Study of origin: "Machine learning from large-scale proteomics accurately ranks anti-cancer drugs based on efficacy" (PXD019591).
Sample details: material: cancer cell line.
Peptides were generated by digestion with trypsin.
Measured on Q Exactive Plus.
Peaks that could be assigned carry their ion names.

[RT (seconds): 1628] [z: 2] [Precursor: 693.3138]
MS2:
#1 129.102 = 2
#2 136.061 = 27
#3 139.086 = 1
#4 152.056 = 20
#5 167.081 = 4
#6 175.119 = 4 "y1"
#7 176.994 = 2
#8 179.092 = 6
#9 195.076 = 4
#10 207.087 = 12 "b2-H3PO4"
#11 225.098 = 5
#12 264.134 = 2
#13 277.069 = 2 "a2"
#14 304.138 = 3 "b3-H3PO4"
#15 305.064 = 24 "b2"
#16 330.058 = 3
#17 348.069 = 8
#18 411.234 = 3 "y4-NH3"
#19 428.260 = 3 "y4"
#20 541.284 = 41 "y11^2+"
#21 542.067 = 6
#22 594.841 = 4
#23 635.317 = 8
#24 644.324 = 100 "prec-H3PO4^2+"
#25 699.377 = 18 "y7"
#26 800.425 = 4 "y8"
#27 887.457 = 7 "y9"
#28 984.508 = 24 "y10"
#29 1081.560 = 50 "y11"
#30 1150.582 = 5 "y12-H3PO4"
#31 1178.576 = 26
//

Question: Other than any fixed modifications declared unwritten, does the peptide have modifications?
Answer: Yes. To report: phosphorylation on S2.

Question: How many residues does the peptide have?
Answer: Number of residues: 13.

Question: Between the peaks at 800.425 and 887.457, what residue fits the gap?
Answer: The spacing of 87.032 matches serine (S), whose residue mass is 87.032.

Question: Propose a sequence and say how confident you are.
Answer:
#1 HS(ph)PPSTPSSPGVR 99%

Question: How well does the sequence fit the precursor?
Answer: The expected m/z is 693.3141, making the error -0.4 ppm.